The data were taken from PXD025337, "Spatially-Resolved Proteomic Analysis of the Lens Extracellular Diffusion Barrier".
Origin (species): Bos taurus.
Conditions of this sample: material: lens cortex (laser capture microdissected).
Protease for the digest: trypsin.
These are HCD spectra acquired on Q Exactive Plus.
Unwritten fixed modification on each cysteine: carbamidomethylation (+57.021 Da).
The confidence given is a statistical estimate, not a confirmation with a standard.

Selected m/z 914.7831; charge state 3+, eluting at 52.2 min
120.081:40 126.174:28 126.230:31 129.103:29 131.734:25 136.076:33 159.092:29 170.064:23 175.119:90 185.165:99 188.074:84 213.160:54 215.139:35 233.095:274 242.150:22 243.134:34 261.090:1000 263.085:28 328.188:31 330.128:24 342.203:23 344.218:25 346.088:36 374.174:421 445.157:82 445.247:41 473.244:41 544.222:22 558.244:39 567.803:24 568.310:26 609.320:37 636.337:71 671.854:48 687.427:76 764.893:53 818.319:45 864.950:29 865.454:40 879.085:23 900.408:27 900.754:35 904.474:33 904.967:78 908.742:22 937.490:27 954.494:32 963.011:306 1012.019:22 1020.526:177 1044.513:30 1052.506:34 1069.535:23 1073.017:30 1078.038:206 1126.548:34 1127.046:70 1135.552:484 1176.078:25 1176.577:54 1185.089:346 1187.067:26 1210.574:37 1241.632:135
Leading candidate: MEIVDDDVPSLWAHGFQDRVASVR
Estimated probability: 99%
Mods: none
Formula: C120H184N34O38S
Theoretical neutral mass: 2741.3231 Da
Intensity explained: 87%
Protein match: Beta-crystallin B3 (CRYBB3, P19141)
Residues the ladder does not order: M1-E2, V8-P9, S10-L11, G15-D18, R19-V23
Fragment matches:
261.090 b2
1135.552 y20++
374.174 b3
1185.089 y21++
963.011 y17++
233.095 a2
1078.038 y19++
1020.526 y18++
1241.632 y22++
185.165 int. IV-CO
175.119 y1
445.157 int. VDDD
904.967 y16-NH3++
687.427 y6
636.337 y11++
1127.046 y20-NH3++
213.160 int. IV
1176.577 y21-NH3++
764.893 y13++
671.854 y12++
818.319 b7
473.244 b4
445.247 a4
865.454 y15++ 13C
120.081 F immonium
346.088 int. DDD
215.139 int. EI-CO
1126.548 y20-H2O++
243.134 int. EI
904.474 y16-H2O++
954.494 y17-NH3++
328.188 int. IVD
159.092 W immonium
864.950 y15++
568.310 y10++ 13C
1176.078 y21-H2O++
344.218 y6++
567.803 y10++
330.128 int. VDD
342.203 int. EIV
1069.535 y19-NH3++
1012.019 y18-NH3++